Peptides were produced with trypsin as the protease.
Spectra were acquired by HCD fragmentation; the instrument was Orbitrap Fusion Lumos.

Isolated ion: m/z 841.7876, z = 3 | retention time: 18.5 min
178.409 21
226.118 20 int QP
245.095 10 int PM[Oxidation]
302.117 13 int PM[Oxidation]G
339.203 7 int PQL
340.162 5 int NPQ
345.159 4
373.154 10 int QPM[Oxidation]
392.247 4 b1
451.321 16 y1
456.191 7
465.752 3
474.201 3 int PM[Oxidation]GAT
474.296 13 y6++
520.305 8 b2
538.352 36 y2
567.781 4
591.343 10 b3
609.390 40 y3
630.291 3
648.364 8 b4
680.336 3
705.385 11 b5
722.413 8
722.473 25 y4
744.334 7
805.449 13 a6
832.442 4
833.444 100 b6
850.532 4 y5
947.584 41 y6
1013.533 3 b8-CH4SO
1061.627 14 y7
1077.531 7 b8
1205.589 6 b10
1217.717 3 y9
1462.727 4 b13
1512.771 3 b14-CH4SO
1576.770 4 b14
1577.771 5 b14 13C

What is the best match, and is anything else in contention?
[TMTpro]-SQAGGQPM[Oxidation]GATGVNPQLASK[TMTpro] (prob. 99%)